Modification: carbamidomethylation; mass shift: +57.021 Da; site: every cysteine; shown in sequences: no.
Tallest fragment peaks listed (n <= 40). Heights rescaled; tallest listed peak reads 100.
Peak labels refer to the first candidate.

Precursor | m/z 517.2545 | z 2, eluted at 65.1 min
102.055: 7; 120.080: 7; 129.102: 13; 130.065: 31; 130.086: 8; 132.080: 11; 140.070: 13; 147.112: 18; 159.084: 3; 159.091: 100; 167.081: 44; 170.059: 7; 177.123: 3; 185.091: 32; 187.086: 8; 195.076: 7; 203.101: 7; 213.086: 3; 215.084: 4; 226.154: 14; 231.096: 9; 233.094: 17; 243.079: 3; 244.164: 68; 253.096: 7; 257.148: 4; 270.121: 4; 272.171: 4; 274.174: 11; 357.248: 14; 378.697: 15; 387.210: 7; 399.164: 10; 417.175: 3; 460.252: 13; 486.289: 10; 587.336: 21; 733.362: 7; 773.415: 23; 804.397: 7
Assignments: 102.06 [a1], 129.10 [y1-H2O], 130.09 [y1-NH3], 147.11 [y1], 159.09 [Imm-W], 203.10 [internal-TE-CO], 213.09 [internal-TE-H2O], 226.15 [y2-H2O], 231.10 [internal-TE], 233.09 [a2], 243.08 [b2-H2O], 244.16 [y2], 357.25 [y3], 378.70 [y6-NH3++], 387.21 [y6++], 399.16 [internal-WTE-H2O], 417.18 [internal-WTE], 486.29 [y4], 587.34 [y5], 773.42 [y6]
Candidates:
1. EMWTELPK (99%)
Modifications: none; Molecular formula: C47H72N10O14S; Precursor mass error: -0.6 ppm; Intensity explained: 62%; Protein: Small nuclear ribonucleoprotein Sm D2 (bma-snr-4, A0A0H5SL87); Taxon: Brugia malayi; Observed mass: 1032.494 Da

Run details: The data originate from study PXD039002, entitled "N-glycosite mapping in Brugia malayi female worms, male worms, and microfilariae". Biological source: Brugia malayi. Recorded for this sample: material: whole worms; time: adult female; treatment: PNGase F deglycosylation in 18O water; extract: total tryptic peptides (no enrichment). For digestion, trypsin was used. The mass spectrometer used was Q Exactive, with HCD as the fragmentation method.